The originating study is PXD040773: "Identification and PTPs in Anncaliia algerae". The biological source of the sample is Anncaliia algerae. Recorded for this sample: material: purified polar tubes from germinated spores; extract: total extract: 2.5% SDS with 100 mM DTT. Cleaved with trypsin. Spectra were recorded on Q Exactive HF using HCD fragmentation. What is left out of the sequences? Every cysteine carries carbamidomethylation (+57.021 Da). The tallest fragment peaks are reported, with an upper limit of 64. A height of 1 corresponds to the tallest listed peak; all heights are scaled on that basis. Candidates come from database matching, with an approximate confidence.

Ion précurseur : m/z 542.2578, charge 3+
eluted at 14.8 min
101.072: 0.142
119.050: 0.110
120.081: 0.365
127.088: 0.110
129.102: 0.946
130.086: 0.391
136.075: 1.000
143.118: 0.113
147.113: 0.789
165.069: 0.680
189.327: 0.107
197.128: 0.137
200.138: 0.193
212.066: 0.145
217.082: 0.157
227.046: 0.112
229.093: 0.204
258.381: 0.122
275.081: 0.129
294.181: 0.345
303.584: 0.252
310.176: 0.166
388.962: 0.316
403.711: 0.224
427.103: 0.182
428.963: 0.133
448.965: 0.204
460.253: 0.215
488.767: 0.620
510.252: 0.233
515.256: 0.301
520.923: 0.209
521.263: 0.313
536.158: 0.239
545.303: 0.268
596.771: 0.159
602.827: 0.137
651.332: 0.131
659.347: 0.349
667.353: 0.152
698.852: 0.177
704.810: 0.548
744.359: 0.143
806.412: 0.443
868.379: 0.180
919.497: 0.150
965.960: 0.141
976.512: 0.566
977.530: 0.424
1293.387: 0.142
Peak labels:
  136.075 Imm-Y
  129.102 y1-H2O
  147.113 y1
  488.767 y8^2
  976.512 y8
  806.412 y6
  130.086 y1-NH3
  659.347 y11^2
  545.303 y9^2
  536.158 b4
  403.711 y6^2
  460.253 y7^2
  520.923 precursor-CH4SO^3
  229.093 int NN
  310.176 y2
  919.497 y7
  275.081 int CN
Possible sequences:
1) M[Oxidation]CNNLGIERPNYK - confident, 99%
Modifications: oxidation on M1
Chemical formula: C67H109N21O22S2
Calculated monoisotopic mass: 1623.7497 Da
Mass error: +1.1 ppm
Explained intensity: 49%
Bond coverage: 7 of 12